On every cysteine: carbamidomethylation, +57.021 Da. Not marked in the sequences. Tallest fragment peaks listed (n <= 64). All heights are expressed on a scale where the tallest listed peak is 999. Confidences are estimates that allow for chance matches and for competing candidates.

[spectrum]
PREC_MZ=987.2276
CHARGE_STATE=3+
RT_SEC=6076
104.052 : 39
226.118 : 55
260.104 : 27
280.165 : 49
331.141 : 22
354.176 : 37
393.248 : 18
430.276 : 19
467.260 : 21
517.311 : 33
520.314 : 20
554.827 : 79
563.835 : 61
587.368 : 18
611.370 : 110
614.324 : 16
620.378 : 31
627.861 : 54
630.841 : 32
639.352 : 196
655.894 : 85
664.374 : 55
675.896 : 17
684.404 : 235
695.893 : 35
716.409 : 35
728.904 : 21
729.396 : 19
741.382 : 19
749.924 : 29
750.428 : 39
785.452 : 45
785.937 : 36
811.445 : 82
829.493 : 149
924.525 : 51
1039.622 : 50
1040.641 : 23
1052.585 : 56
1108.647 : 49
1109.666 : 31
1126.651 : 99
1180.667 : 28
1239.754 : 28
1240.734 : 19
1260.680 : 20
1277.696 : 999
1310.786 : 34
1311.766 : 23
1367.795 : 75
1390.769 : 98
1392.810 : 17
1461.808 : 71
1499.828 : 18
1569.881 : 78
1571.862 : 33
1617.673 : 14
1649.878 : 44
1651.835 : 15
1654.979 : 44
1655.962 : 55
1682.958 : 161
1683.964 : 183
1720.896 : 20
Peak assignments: 430.276 (y4); 517.311 (y5 +S); 664.374 (y6 +F); 811.445 (y7 +F); 924.525 (y8 +L); 1052.585 (y9 +Q); 1180.667 (y10 +Q); 1277.696 (y11 +P); 639.352 (y11(2+)); 1390.769 (y12 +I); 695.893 (y12(2+)); 1461.808 (y13 +A); 1649.878 (y15 +GM); 1720.896 (y16 +A); 587.368 (b5); 716.409 (b6 +E); 829.493 (b7 +L); 1039.622 (b9 +PL); 520.314 (b9(2+)); 1126.651 (b10 +S); 563.835 (b10(2+)); 1239.754 (b11 +I); 620.378 (b11(2+)); 1310.786 (b12 +A); 655.894 (b12(2+)); 1367.795 (b13 +G); 684.404 (b13(2+)); 749.924 (b14(2+) +M); 1569.881 (b15 +A); 785.452 (b15(2+)); 1682.958 (b16 +I); 1260.680 (y11-NH3); 630.841 (y11-NH3(2+)); 1108.647 (b10-H2O); 554.827 (b10-H2O(2+)); 611.370 (b11-H2O(2+)); 675.896 (b13-NH3(2+)); 226.118 (int PQ); 260.104 (int AGM); 331.141 (int AGMA); 354.176 (int PQQ); 467.260 (int IPQQ); 614.324 (int PQQLF); 104.052 (imm. M); 750.428 (b14(2+) M+1); 1683.964 (b16 M+1)
Possible peptides:
1. ARVFIELPLSIAGMAIPQQLFFSGVVR (almost certain, 99%)
Modifications: none | Chemical formula: C139H223N35O34S | Monoisotopic mass: 2958.6517 Da | Share of listed intensity explained: 88% | Protein match: Integrin alpha-7 (ITGA7, Q13683) | Position in protein: 843-869 | Precursor neutral mass: 2958.661 Da | Order taken from the database: A1-I5, P8-L9, G24-R27

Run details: This one is from Homo sapiens. Proteins were subjected to digestion with trypsin. How were the ions fragmented? By HCD.